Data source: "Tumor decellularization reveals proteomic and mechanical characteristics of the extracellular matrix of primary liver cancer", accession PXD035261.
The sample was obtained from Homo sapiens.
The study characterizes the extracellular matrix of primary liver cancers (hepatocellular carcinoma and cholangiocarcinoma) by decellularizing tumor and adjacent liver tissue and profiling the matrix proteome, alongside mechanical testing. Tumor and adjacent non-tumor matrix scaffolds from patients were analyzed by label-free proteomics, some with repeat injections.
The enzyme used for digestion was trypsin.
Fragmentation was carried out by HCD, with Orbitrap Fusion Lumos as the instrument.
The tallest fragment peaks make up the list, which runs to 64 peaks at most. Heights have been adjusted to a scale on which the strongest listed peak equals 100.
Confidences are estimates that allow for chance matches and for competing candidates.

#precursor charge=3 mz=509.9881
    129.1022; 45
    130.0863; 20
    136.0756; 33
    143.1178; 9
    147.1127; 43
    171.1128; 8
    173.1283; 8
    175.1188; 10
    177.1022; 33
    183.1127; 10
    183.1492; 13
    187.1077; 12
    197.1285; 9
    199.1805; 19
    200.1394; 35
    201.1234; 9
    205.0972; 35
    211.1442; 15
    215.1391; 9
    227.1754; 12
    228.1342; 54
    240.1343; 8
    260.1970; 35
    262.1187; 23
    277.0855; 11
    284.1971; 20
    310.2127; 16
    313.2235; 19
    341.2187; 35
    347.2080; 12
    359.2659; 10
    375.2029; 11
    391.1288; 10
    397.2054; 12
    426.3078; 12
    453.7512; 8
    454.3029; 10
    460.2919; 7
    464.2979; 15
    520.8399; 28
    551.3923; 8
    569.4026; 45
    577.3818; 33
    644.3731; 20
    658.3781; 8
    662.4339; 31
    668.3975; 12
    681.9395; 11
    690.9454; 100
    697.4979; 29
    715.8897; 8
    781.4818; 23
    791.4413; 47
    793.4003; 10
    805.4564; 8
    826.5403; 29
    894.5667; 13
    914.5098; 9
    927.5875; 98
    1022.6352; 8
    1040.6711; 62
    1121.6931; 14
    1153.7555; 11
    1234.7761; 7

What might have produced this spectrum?
FGGLLLTEKPIVLK (confidence 99%)

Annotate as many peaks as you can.
  129.1022 y1-H2O
  130.0863 y1-NH3
  143.1178 int(GL-CO)
  147.1127 y1
  171.1128 int(GL)
  177.1022 a2
  183.1492 int(PI-CO)
  197.1285 int(LT-H2O)
  199.1805 int(LL-CO)
  205.0972 b2
  211.1442 int(PI)
  215.1391 int(LT)
  227.1754 int(LL)
  228.1342 int(GGL)
  260.1970 y2
  262.1187 b3
  284.1971 int(GLL)
  310.2127 int(PIV)
  341.2187 int(GGLL)
  347.2080 a4
  359.2659 y3
  375.2029 b4
  464.2979 y8(2+)
  520.8399 y9(2+)
  569.4026 y5
  577.3818 y10(2+)
  662.4339 y12(2+)
  681.9395 y13-H2O(2+)
  690.9454 y13(2+)
  697.4979 y6
  826.5403 y7
  927.5875 y8
  1040.6711 y9
  1153.7555 y10

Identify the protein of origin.
Cytochrome P450 3A7 (CYP3A7, P24462), residues 479 to 492.

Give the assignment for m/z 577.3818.
The ion observed at m/z 577.3818 is y10(2+). It represents the last 10 residues (LLTEKPIVLK), charge 2+.